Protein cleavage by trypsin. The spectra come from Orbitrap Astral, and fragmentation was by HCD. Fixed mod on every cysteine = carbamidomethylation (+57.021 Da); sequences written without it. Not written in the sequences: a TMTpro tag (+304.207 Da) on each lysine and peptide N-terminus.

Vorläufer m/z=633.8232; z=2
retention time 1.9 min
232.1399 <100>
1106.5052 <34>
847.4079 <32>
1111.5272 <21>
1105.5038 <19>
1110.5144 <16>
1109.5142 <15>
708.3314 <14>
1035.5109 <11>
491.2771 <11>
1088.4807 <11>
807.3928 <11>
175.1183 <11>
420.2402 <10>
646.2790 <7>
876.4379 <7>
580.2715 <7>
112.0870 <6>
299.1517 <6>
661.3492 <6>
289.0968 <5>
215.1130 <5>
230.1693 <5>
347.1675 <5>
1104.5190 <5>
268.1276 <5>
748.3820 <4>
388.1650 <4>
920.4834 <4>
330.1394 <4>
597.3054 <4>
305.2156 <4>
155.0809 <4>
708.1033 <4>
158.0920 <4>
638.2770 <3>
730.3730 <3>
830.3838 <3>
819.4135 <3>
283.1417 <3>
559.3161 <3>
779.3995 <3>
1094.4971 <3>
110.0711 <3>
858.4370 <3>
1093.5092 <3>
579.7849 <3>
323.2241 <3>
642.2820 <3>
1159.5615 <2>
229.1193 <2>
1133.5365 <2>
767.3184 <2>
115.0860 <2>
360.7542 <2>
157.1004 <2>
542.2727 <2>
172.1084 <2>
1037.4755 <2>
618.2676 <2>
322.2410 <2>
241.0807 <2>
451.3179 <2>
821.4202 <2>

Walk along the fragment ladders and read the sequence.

The precursor sits at m/z 633.8232 with charge 2+, so the neutral mass is 1265.632 Da.

y ions in order from the C-terminus, measured from water plus a proton (19.018):
y1 175.1183: +156.1005 = R
y2 232.1399: +57.0216 = G
y3 347.1675: +115.0276 = D
y5 559.3161: +212.1486 = possibly L/I + V
y7 847.4079: +288.0918 = possibly C(+57.02) + Q
From the end of the y ladder to the whole peptide (MH+): 419.23 = D with the terminal +304.21

From a start of one proton (1.007), the b ions read from the N-terminal end:
b1 420.2402: +419.2329 = D with the terminal +304.21
b2 580.2715: +160.0313 = C(+57.02)
b3 708.3314: +128.0599 = Q
b4 807.3928: +99.0614 = V
b5 920.4834: +113.0906 = L/I
b6 1035.5109: +115.0275 = D
From the final b ion to the whole peptide (MH+ minus water): 213.12 = possibly G + R, or N + V

Spectrum assigned to DCQVIDGR (calc. 1265.636 Da). Caveat: nothing in these steps tells L from I.

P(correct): 99%
Identified fragments:
* 112.0870 = immonium R-NH3
* 158.0920 = y1-NH3
* 175.1183 = y1
* 215.1130 = y2-NH3
* 229.1193 = internal-ID
* 232.1399 = y2
* 289.0968 = internal-CQ
* 305.2156 = whole tag
* 330.1394 = y3-NH3
* 347.1675 = y3
* 388.1650 = internal-CQV
* 420.2402 = b1
* 559.3161 = y5
* 580.2715 = b2
* 708.3314 = b3
* 779.3995 = a4
* 807.3928 = b4
* 830.3838 = y7-NH3
* 847.4079 = y7
* 920.4834 = b5
* 1035.5109 = b6